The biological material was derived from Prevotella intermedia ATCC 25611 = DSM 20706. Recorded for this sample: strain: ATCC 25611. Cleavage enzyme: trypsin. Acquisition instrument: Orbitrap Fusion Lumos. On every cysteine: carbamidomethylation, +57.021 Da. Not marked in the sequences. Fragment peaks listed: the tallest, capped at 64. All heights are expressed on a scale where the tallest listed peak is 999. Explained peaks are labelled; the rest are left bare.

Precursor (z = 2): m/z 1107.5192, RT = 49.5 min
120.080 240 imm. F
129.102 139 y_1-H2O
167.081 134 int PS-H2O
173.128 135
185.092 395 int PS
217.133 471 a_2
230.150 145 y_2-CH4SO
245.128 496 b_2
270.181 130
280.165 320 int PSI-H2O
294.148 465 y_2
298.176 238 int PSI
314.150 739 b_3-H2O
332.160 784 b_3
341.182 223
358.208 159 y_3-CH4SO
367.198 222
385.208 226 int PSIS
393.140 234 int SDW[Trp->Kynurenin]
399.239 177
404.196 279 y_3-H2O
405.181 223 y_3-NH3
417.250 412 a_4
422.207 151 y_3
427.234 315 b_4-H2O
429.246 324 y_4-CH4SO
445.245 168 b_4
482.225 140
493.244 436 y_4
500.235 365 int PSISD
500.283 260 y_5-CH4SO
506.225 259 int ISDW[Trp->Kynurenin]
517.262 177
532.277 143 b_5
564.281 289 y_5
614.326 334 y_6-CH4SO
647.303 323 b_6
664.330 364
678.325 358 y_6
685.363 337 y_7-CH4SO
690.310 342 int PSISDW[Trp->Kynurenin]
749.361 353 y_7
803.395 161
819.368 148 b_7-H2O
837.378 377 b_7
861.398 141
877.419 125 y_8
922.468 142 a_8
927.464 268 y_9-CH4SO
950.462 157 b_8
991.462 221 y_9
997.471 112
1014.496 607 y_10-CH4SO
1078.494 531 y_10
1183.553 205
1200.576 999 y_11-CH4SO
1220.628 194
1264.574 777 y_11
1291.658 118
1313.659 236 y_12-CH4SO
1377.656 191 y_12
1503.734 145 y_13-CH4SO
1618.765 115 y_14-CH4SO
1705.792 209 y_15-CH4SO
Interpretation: FPSISDW[Trp->Kynurenin]IWSNQANAAQM[Oxidation]K [90%]
Mods: oxidation to kynurenine on W7 and oxidation on M18; Precursor error: +1.2 ppm; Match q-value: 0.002; Precursor neutral mass: 2213.024 Da; Order not shown by the fragments: F1-P2, M18-K19